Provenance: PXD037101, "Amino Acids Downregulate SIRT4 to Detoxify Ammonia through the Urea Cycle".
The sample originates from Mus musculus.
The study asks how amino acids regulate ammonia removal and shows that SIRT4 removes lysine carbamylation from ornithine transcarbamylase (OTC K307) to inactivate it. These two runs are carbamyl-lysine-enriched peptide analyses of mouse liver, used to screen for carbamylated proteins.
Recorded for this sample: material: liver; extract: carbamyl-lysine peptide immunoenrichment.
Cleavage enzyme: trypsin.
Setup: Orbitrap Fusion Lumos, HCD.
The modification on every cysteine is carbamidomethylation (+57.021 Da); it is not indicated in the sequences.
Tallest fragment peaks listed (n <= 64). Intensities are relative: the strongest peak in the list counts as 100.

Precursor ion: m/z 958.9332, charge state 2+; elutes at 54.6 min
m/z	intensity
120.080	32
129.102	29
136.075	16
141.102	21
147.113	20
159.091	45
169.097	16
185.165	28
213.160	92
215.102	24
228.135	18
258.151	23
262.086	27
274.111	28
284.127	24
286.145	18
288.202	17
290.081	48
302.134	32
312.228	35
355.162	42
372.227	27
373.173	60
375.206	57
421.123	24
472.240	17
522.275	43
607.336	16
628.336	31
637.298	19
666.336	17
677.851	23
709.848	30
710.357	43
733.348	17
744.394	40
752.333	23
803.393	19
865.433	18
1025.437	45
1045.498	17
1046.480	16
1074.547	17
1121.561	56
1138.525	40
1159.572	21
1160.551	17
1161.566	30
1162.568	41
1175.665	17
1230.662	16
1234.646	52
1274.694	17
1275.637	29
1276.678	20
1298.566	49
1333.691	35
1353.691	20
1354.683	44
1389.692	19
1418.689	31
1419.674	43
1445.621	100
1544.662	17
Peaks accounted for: 147.113 y1, 375.206 y3, 522.275 y4, 637.298 y5, 752.333 y6, 1025.437 y8, 1138.525 y9, 1298.566 y10, 1445.621 y11, 215.102 b2, 302.134 b3, 373.173 b4, 472.240 b5, 129.102 y1-H2O, 284.127 b3-H2O, 355.162 b4-H2O, 120.080 F immonium
ID: VDSAVFCLCLDDFPMK
Match probability: 0.99
Molecular formula: C84H129N19O26S3 | Calculated mass: 1915.8518 Da | Error: +0.0 ppm | Protein's organism: Mus musculus | Precursor neutral mass: 1915.852 Da | Stretches of unproven order: V1-D2, C9-L10, P14-M15